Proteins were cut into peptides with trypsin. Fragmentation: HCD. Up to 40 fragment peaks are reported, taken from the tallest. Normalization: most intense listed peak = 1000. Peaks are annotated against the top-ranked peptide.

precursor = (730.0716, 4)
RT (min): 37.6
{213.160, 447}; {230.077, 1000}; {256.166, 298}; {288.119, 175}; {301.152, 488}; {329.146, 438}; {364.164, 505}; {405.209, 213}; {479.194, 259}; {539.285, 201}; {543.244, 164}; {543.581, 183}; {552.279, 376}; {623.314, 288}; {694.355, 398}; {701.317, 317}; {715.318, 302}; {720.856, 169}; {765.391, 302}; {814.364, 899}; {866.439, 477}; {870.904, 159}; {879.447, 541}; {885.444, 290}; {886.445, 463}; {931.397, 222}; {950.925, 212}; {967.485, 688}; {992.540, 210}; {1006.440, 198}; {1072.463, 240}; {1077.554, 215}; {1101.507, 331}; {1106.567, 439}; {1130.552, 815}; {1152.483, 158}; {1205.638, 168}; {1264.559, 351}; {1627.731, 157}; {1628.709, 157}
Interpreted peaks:
mz,ion
213.160,b2
288.119,internal-TGE
364.164,y3
479.194,y4
543.244,y14+++
543.581,y14+++ 13C
701.317,y12++
715.318,y6
814.364,y14++
870.904,y15++
931.397,y8
950.925,y16++
1006.440,y17-NH3++
1072.463,y18++
1101.507,y10
1152.483,y19++
1264.559,y11
1627.731,y14
Putative peptide: LVTGENC(+57.02)DQC(+57.02)LPEHYGLSEHVDGC(+57.02)K
ID confidence: 0.99
Close rivals: none found
PTMs: carbamidomethylation on C7, carbamidomethylation on C10 and carbamidomethylation on C24
Calculated monoisotopic mass: 2916.2477 Da
Error: +3.3 ppm
Backbone bonds with an ion: 13 of 24
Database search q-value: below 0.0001
Observed mass: 2916.257 Da
Likely interfering peptide: AAIVNISSTAASVEK/2 at m/z 730.90, with b3 256.166, y9 879.447, y11 1106.567, y12 1205.638